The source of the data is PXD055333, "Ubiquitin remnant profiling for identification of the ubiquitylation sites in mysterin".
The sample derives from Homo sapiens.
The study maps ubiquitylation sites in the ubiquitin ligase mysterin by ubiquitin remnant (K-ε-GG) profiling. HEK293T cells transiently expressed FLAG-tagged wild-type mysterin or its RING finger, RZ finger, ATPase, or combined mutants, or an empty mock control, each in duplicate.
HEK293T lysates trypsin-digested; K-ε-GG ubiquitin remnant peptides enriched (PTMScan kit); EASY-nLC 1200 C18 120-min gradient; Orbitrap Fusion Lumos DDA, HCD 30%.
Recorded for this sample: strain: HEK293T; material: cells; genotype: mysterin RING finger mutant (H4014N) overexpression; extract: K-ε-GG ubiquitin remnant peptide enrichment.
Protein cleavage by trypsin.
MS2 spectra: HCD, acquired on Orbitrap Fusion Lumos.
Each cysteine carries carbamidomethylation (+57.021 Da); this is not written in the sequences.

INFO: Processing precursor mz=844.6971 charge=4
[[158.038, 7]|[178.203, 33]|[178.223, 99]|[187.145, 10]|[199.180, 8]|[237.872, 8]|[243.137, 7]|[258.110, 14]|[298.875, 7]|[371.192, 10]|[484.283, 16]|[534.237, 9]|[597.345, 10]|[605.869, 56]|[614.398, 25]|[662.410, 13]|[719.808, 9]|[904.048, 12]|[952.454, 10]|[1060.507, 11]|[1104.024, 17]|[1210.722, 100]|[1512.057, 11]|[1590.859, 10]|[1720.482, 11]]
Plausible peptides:
#1 NGPGFHNDIDSNSTIQEILIPASK[GG]VGLVIGR: weak, 60%
#2 something unlisted: weak, 40%
Observed mass: 3374.759 Da
Fragment annotation:
m/z 614.398: y6
m/z 1210.722: y11
m/z 605.869: y11(2+)
m/z 662.410: y12(2+)
m/z 904.048: y16(2+)
m/z 534.237: b10(2+)
m/z 597.345: y11-NH3(2+)
m/z 719.808: b14-H2O(2+)
m/z 243.137: int(EI)
m/z 258.110: int(QE)
m/z 371.192: int(IQE)